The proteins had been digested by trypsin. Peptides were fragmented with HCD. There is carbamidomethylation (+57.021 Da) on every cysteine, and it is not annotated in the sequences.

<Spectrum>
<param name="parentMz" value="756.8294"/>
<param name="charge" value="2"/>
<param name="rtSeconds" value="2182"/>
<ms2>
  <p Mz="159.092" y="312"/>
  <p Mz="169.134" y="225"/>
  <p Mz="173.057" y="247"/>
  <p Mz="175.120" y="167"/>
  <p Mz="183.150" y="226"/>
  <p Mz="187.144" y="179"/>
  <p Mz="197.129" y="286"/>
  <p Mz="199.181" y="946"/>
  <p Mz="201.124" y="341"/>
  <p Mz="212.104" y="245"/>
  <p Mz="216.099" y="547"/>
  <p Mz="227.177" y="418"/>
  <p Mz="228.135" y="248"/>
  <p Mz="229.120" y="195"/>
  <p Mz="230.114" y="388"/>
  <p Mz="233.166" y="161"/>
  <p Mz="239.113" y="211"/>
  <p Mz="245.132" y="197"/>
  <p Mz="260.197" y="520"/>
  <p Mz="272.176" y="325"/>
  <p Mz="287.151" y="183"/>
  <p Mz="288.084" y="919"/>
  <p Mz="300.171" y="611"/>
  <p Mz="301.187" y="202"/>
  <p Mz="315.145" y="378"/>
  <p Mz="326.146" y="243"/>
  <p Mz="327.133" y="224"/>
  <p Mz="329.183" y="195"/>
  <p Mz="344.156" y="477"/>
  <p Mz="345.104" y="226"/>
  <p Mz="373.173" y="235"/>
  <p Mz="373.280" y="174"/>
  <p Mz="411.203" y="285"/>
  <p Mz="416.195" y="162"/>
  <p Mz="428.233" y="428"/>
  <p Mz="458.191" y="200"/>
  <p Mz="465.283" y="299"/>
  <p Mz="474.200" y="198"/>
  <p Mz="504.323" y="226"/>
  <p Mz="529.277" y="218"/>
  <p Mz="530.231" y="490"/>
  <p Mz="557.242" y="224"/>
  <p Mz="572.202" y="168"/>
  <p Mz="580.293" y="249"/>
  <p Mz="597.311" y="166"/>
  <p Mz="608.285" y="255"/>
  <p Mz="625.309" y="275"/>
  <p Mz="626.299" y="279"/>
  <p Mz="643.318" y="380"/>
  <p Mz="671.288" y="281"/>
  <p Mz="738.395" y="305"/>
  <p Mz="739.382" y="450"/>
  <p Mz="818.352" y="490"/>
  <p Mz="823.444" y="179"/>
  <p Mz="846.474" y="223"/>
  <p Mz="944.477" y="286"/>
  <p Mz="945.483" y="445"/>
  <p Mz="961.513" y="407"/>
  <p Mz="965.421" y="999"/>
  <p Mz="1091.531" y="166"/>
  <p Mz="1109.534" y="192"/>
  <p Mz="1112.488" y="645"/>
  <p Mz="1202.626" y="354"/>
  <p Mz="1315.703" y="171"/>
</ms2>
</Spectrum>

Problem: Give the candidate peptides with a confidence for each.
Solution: {"GDDLFFFNCSYK": "99%"}

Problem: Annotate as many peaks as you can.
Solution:
- b2, 173.057
- b3, 288.084
- b5-18, 530.231
- y4, 557.242
- y5, 671.288
- y6, 818.352
- y7, 965.421
- y8, 1112.488

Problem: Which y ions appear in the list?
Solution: y4, y5, y6, y7 and y8.

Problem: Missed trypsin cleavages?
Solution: Missed sites: 0.

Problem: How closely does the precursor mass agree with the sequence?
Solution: Calc. m/z 756.8268, error +3.4 ppm.

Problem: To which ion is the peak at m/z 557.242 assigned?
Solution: The ion observed at m/z 557.242 is y4. It represents the last 4 residues (CSYK), charge 1+.